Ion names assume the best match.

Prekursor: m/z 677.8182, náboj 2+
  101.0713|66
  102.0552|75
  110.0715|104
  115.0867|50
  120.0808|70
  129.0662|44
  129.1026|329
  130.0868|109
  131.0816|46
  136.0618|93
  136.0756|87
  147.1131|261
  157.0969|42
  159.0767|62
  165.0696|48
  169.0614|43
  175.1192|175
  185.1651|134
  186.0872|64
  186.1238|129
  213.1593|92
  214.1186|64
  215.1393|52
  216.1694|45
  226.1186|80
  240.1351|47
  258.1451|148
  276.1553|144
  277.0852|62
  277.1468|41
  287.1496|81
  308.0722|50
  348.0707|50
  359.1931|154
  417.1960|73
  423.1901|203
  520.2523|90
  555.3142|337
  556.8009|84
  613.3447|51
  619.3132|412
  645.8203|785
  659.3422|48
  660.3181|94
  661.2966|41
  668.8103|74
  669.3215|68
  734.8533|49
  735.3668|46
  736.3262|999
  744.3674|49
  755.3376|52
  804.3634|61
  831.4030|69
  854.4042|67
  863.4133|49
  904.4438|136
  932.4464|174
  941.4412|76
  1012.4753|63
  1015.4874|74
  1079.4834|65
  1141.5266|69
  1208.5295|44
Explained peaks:
147.1131 y1
276.1553 y2
423.1901 y3
619.3132 y5
520.2523 b4
736.3262 b6
417.1960 b7^2
932.4464 b8
1079.4834 b9
1208.5295 b10
129.1026 y1-H2O
130.0868 y1-NH3
258.1451 y2-H2O
359.1931 y3-CH4SO
555.3142 y5-CH4SO
287.1496 b2-NH3
1015.4874 b9-CH4SO
645.8203 precursor-CH4SO^2
668.8103 precursor-H2O^2
102.0552 Imm-E
120.0808 Imm-F
First choice: FRTDTDPVM(ox)EK, high
Formula: C57H91N15O21S
Monoisotopic mass: 1353.6235 Da
Precursor error: -1.2 ppm
Intensity explained: 62%
Cleavages seen: 6 of 10
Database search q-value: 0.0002
From protein: Argininosuccinate lyase (ASL, D8LTB1)
Position in protein: 22-32
Taxon: Ectocarpus siliculosus
Observed mass: 1353.622 Da
Order not shown by the fragments: F1-D4, T5-D6

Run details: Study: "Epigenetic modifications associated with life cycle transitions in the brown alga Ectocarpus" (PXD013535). The sample was taken from Ectocarpus siliculosus. Recorded for this sample: strain: Ec32; material: histones from isolated nuclei; extract: acid-extracted histones, SDS-PAGE gel band, protease digest. Protease: trypsin. Instrument: Q Exactive HF-X; fragmentation: HCD.